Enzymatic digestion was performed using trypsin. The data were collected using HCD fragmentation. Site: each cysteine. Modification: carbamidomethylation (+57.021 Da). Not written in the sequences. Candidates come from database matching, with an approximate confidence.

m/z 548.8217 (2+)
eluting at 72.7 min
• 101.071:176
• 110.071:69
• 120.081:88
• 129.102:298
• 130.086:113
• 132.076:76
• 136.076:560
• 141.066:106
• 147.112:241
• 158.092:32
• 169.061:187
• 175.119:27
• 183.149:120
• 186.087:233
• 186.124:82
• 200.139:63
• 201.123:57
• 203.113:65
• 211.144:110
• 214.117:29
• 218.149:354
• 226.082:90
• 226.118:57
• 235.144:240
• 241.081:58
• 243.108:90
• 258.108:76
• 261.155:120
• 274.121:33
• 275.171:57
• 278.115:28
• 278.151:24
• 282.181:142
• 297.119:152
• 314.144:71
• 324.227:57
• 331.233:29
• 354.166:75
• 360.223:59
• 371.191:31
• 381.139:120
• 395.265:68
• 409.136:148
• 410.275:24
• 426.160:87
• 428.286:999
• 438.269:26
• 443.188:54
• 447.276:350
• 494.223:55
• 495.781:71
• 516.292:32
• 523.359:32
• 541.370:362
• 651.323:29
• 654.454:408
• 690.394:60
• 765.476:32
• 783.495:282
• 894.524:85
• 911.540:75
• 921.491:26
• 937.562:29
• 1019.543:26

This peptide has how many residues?
Number of residues: 10.

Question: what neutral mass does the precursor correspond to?
Take the m/z, subtract 1.00728, multiply what remains by 2, and you get 1095.629 Da.

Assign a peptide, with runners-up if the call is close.
ANQEILPIAK
Probability correct: 99%
Close rivals: n/a

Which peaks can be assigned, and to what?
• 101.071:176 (immonium Q)
• 110.071:69 (?)
• 120.081:88 (?)
• 129.102:298 (y(1)-H2O)
• 130.086:113 (y(1)-NH3)
• 132.076:76 (?)
• 136.076:560 (?)
• 141.066:106 (?)
• 147.112:241 (y(1))
• 158.092:32 (a(2))
• 169.061:187 (b(2)-NH3)
• 175.119:27 (?)
• 183.149:120 (internal LP-CO)
• 186.087:233 (b(2))
• 186.124:82 (?)
• 200.139:63 (y(2)-H2O)
• 201.123:57 (y(2)-NH3)
• 203.113:65 (?)
• 211.144:110 (internal LP)
• 214.117:29 (?)
• 218.149:354 (y(2))
• 226.082:90 (?)
• 226.118:57 (?)
• 235.144:240 (?)
• 241.081:58 (?)
• 243.108:90 (internal NQ)
• 258.108:76 (internal QE)
• 261.155:120 (?)
• 274.121:33 (?)
• 275.171:57 (?)
• 278.115:28 (?)
• 278.151:24 (?)
• 282.181:142 (internal PIA)
• 297.119:152 (b(3)-NH3)
• 314.144:71 (b(3))
• 324.227:57 (internal ILP)
• 331.233:29 (y(3))
• 354.166:75 (?)
• 360.223:59 (?)
• 371.191:31 (internal QEI)
• 381.139:120 (?)
• 395.265:68 (internal LPIA)
• 409.136:148 (?)
• 410.275:24 (y(4)-H2O)
• 426.160:87 (b(4)-NH3)
• 428.286:999 (y(4))
• 438.269:26 (?)
• 443.188:54 (b(4))
• 447.276:350 (y(8)-H2O^2)
• 494.223:55 (?)
• 495.781:71 (?)
• 516.292:32 (?)
• 523.359:32 (?)
• 541.370:362 (y(5))
• 651.323:29 (?)
• 654.454:408 (y(6))
• 690.394:60 (?)
• 765.476:32 (?)
• 783.495:282 (y(7))
• 894.524:85 (y(8)-NH3)
• 911.540:75 (?)
• 921.491:26 (?)
• 937.562:29 (?)
• 1019.543:26 (?)